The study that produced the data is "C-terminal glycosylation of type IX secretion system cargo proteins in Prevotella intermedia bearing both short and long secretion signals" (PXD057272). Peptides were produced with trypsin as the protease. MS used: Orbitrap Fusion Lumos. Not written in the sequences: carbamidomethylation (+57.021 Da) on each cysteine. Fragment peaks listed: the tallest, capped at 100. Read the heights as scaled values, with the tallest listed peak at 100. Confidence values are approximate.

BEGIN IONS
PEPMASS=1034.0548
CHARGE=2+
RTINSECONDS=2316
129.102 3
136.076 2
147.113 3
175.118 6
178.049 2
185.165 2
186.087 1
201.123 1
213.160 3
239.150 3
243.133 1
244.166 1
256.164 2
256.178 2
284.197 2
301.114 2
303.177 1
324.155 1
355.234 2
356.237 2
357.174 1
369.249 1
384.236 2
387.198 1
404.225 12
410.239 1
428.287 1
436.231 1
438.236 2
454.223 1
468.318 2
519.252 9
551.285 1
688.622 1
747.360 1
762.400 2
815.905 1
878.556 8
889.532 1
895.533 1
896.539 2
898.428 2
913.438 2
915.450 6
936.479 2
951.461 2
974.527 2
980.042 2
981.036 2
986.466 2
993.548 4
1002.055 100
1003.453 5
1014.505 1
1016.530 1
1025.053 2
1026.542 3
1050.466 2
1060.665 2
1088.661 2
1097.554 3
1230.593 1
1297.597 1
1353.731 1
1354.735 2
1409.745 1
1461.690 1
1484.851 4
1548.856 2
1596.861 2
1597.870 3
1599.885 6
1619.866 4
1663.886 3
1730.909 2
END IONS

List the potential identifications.
1) VRQPLAQIM(ox)VPAIDDTQR (prob. 99%)

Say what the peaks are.
175.12: y1
239.15: b2-17
256.18: b2
303.18: y2
356.24: a3
384.24: b3
387.20: y3-17
404.23: y3
410.24: int(QPLA)
519.25: y4
747.36: y6
889.53: b8-17
898.43: y8-17
915.45: y8
1002.06: precursor-64^2
1025.05: precursor-18^2
1088.66: b10-64
1097.55: y10-64
1409.75: y13-64
1484.85: b14-64
1548.86: b14
1599.89: b15-64
1619.87: y15-64
1663.89: b15